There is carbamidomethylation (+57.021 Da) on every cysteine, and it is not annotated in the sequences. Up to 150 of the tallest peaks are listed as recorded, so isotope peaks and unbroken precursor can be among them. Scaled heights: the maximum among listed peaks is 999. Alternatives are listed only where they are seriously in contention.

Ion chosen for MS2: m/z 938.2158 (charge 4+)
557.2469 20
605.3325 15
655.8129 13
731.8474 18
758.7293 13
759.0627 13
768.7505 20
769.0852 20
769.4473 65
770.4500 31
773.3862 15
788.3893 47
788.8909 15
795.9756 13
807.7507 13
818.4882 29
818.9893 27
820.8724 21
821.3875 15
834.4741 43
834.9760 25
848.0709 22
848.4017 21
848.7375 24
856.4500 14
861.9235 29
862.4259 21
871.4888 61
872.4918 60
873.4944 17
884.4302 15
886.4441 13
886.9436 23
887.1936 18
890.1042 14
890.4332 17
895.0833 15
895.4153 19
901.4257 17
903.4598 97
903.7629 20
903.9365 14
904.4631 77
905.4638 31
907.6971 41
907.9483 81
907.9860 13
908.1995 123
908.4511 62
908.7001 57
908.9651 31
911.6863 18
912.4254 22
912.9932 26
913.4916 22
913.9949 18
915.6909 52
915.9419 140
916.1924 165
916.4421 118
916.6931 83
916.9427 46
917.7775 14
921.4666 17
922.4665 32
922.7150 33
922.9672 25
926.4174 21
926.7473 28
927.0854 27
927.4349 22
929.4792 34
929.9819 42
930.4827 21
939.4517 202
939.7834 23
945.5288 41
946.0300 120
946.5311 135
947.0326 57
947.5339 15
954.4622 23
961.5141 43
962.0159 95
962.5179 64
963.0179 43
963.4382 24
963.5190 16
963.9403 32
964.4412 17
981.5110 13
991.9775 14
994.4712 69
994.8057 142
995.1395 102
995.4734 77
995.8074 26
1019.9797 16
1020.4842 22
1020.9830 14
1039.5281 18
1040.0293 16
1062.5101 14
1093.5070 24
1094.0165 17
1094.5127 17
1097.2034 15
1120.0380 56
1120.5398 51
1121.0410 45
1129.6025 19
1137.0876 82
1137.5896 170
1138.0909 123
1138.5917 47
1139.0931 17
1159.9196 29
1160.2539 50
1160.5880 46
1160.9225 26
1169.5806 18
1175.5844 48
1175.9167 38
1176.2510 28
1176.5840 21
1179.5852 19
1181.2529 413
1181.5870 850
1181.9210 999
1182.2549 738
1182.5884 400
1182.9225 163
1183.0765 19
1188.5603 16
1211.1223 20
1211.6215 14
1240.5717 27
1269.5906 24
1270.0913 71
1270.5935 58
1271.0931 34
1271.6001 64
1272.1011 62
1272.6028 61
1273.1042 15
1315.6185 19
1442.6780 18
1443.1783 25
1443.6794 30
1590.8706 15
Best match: AHPRPPLPPGTSPASTFLGEVASGDDRSCSVLQM(+15.99)AK (confidence 90%)
PTMs: oxidation on M34 | Share of listed intensity explained: 45% | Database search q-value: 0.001 | Species: Mus musculus | Neutral mass: 3748.834 Da | Order not fixed by the main ion series: A1-H2, R4-L7, P9-S12, P13-T16, G19-V21, A22-D25, D26-K36
Peak annotations:
655.81  y11++
769.45  b7
770.45  b7 iso1
820.87  y15++
848.07  y24+++
848.40  y24+++ iso1
848.74  y24+++ iso2
856.45  b17++
861.92  y33++++
912.99  b18++
913.49  b18++ iso1
913.99  b18++ iso2
963.44  y18++
963.94  y18++ iso1
964.44  y18++ iso2
994.47  y29+++
994.81  y29+++ iso1
995.14  y29+++ iso2
995.47  y29+++ iso3
1019.98  y19++
1020.48  y19++ iso1
1020.98  y19++ iso2
1093.51  y20++
1094.02  y20++ iso1
1094.51  y20++ iso2
1181.25  y34+++
1181.59  y34+++ iso1
1181.92  y34+++ iso2
1182.25  y34+++ iso3
1271.60  y24++
1272.10  y24++ iso1
1272.60  y24++ iso2
1273.10  y24++ iso3
1442.68  y28++
1443.18  y28++ iso1
1443.68  y28++ iso2

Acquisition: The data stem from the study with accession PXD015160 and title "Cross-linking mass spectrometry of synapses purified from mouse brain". Sample origin: Mus musculus. Sample conditions: material: hippocampal synaptosomes; treatment: DSSO cross-linking. Cleavage enzyme: trypsin. How were the spectra acquired? On LTQ Orbitrap, using CID.